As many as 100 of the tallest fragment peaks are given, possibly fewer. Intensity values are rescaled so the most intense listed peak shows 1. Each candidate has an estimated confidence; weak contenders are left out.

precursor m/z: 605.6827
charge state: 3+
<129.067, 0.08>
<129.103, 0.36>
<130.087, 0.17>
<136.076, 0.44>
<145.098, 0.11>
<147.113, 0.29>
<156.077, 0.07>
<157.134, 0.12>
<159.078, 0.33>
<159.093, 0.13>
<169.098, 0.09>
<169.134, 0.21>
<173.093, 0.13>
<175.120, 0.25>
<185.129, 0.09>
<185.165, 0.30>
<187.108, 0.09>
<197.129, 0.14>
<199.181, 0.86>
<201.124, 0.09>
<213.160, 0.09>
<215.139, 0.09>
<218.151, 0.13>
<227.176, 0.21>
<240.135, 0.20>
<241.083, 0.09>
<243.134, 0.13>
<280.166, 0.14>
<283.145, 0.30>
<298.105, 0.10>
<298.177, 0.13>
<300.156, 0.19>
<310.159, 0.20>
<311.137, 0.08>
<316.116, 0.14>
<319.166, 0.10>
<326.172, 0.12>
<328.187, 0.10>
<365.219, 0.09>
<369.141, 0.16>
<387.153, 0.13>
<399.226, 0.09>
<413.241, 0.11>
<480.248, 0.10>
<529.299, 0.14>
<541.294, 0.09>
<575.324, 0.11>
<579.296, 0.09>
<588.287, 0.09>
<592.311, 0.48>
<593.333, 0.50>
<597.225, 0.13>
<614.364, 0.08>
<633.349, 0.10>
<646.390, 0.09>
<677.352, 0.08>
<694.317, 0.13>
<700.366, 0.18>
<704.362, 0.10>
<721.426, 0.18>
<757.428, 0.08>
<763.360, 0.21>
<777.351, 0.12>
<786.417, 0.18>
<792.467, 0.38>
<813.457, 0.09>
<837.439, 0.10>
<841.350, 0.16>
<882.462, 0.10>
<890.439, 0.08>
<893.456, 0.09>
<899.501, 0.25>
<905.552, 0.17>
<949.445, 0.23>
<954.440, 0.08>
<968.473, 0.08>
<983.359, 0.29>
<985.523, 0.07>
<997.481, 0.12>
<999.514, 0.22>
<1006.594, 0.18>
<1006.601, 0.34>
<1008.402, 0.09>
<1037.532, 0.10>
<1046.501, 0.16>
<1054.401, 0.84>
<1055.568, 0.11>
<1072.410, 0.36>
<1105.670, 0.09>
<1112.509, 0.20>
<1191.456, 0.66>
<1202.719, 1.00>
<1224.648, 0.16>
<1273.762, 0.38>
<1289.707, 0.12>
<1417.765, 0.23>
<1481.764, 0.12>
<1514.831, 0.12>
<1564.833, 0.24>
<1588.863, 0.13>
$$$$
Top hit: IIE[Carbamidomethyl]EAPVTIAKPTTFK
Assignment confidence: 0.75
Other possibilities: [Carbamidomethyl]-IIEEAPVTIAKPTTFK (prob. 0.05); IIEE[Carbamidomethyl]APVTIAKPTTFK (prob. 0.05)
These differ only in where the modification sits.
Organism: Sordaria macrospora
Peak assignments, assuming the first: 129.103 = y1-H2O, 130.087 = y1-NH3, 147.113 = y1, 199.181 = a2, 227.176 = b2, 280.166 = int PVT-H2O, 298.177 = int PVT, 300.156 = int PTT, 369.141 = int E[Carbamidomethyl]EA-H2O, 387.153 = int E[Carbamidomethyl]EA, 413.241 = b3, 575.324 = y5-H2O, 593.333 = y5, 721.426 = y6, 786.417 = y14-NH3++, 792.467 = y7, 905.552 = y8, 1006.594 = y9, 1105.670 = y10, 1202.719 = y11, 1273.762 = y12, 1588.863 = y14

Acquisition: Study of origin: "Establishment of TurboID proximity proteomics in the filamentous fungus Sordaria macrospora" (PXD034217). Taxon: Sordaria macrospora. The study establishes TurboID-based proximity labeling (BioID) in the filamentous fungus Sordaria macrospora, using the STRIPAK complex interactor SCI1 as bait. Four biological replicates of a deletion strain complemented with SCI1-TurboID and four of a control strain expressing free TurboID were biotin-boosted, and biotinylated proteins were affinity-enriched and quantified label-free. The sample: material: mycelium; medium: Sordaria Westergaard's medium with 50 nM biotin and 40 mg/L arginine; time: 4 days growth; treatment: biotin boost 10 µM, 30 min; extract: biotin affinity purification (Strep-Tactin). The proteins underwent trypsin digestion. Analysis was carried out on Q Exactive HF. These are deconvoluted peaks, so an ion of higher charge, the precursor included, can appear at its 1+ m/z.